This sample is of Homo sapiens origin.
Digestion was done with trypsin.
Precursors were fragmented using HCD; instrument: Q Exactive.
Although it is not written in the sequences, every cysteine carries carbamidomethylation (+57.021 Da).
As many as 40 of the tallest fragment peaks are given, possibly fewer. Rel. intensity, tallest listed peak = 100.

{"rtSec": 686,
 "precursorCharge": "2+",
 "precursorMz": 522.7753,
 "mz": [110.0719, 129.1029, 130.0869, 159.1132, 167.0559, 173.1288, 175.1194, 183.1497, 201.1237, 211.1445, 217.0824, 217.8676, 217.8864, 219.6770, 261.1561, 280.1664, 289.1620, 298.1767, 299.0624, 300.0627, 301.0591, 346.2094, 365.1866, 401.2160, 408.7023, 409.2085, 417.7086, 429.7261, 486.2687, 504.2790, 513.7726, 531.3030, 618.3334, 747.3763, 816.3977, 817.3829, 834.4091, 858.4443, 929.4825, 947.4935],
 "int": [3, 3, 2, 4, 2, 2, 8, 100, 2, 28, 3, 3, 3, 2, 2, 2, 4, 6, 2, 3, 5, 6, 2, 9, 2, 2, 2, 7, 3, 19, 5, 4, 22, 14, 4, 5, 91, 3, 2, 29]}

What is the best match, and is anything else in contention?
1. PLSESK(gg)NR [confident]

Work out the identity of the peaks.
175.1194 = y1 | 289.1620 = y2 | 531.3030 = y3 | 618.3334 = y4 | 747.3763 = y5 | 834.4091 = y6 | 417.7086 = y6^2 | 947.4935 = y7 | 211.1445 = b2 | 298.1767 = b3 | 365.1866 = y5-H2O^2 | 816.3977 = y6-H2O | 817.3829 = y6-NH3 | 408.7023 = y6-H2O^2 | 929.4825 = y7-H2O | 280.1664 = b3-H2O | 409.2085 = b4-H2O | 183.1497 = a2 | 513.7726 = p-H2O^2 | 173.1288 = int. LS-CO | 201.1237 = int. LS | 217.0824 = int. SE